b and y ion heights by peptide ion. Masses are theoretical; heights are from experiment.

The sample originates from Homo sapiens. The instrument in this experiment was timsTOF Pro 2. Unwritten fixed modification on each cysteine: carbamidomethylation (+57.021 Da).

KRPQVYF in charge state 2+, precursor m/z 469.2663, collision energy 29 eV
329.150   37.3 (y2)
382.256   62.7 (b3)
510.315   64.2 (b4)
609.383   100.0 (b5)
653.329   62.7 (y5)
772.446   63.4 (b6)
809.430   41.0 (y6)

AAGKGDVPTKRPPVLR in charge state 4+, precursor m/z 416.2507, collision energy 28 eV
200.103   14.1 (b3)
250.627   7.3 (b6(2+))
288.203   4.4 (y2)
291.192   5.3 (y5(2+))
328.198   4.6 (b4)
369.243   8.8 (y6(2+))
385.219   5.8 (b5)
387.271   10.8 (y3)
433.290   35.6 (y7(2+))
483.814   55.4 (y8(2+))
484.324   24.2 (y4)
500.246   22.4 (b6)
532.340   33.9 (y9(2+))
581.377   100.0 (y5)
581.875   29.8 (y10(2+))
599.315   1.7 (b7)
638.362   2.2 (b13(2+))
639.388   8.5 (y11(2+))
667.899   5.4 (y12(2+))
737.478   4.7 (y6)
760.457   3.4 (y14(2+))
865.573   1.9 (y7)
1063.673   8.5 (y9)
1178.664   1.9 (b12)

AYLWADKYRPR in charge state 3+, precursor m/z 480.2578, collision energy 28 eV
272.172   33.9 (y2)
360.219   20.0 (y5(2+))
417.733   81.7 (y6(2+))
453.251   42.6 (y7(2+))
546.291   100.0 (y8(2+))
584.301   40.9 (b9(2+))
591.336   32.2 (y4)
602.833   94.8 (y9(2+))
684.365   32.2 (y10(2+))
720.335   39.1 (b6)
834.458   59.1 (y6)
848.430   29.6 (b7)

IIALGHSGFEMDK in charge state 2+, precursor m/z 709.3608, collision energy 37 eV
227.175   22.1 (b2)
298.213   100.0 (b3)
393.180   17.6 (y3)
468.318   62.6 (b5)
522.223   22.1 (y4)
605.377   53.4 (b6)
669.291   17.6 (y5)
692.409   44.3 (b7)
726.313   74.0 (y6)
749.430   38.2 (b8)
813.345   38.9 (y7)
896.499   32.8 (b9)
950.404   9.9 (y8)
1007.425   47.3 (y9)
1025.542   15.3 (b10)
1120.509   19.1 (y10)
1191.546   18.3 (y11)
1271.609   16.8 (b12)

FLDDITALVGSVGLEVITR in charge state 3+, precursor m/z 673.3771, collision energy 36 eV
389.251   14.3 (y3)
488.319   63.6 (y4)
617.362   33.8 (y5)
705.345   100.0 (b6)
730.446   44.2 (y6)
776.383   84.4 (b7)
787.467   28.6 (y7)
1030.589   14.3 (y10)

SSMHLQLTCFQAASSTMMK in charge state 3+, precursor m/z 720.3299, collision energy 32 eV
342.656   32.1 (y6(2+))
399.202   50.0 (b7(2+))
443.171   14.1 (b4)
510.241   37.2 (y4)
529.742   32.1 (b9(2+))
556.255   14.1 (b5)
597.273   12.8 (y5)
603.276   65.4 (b10(2+))
684.305   100.0 (y6)
684.313   78.2 (b6)
702.824   70.5 (b12(2+))
738.342   15.4 (b13(2+))
755.343   53.9 (y7)
797.397   65.4 (b7)
826.380   78.2 (y8)
898.445   14.1 (b8)
954.438   75.6 (y9)
1058.476   12.8 (b9)
1101.507   33.3 (y10)
1205.544   32.1 (b10)
1333.603   29.5 (b11)

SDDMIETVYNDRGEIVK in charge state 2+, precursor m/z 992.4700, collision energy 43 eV
318.093   83.7 (b3)
359.265   53.1 (y3)
545.329   71.4 (y5)
691.260   100.0 (b6)
930.500   42.8 (y8)
1093.564   46.9 (y9)
1283.510   28.6 (b11)

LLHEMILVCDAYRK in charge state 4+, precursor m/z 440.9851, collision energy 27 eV
364.234   43.6 (b3)
466.277   41.8 (y3)
493.277   87.3 (b4)
537.314   100.0 (y4)
652.341   81.8 (y5)
812.372   43.6 (y6)